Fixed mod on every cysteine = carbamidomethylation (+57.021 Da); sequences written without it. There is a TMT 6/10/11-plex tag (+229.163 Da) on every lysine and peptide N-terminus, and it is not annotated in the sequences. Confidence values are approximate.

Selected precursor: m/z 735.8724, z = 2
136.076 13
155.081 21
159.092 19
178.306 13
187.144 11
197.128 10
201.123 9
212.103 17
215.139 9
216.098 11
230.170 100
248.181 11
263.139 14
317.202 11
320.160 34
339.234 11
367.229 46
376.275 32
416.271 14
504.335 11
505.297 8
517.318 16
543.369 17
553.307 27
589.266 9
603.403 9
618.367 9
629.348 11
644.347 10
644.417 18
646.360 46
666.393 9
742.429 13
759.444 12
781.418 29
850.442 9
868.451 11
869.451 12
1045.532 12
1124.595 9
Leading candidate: HWLDSPWPGF (very high)
PTMs: only the fixed ones; Formula: C70[13C]4H96N15[15N]O16; Calculated monoisotopic mass: 1469.7295 Da; Intensity explained: 41%; Cleavages seen: 6 of 9; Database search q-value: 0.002; Specificity: one end was not made by the enzyme; Stretches of unproven order: P6-W7, P8-F10
Annotation:
320.160,y3 +PGF
367.229,b1 +H
553.307,b2 +W
666.393,b3 +L
781.418,b4 +D
868.451,b5 +S
850.442,b5-H2O
339.234,a1
159.092,Imm-W
230.170,cleaved tag

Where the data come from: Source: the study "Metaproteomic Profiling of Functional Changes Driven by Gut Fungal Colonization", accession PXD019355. Source organism: Mus musculus. Sample conditions: material: jejunal tissue. Proteins were subjected to digestion with trypsin. Acquired on Orbitrap Fusion Lumos with HCD.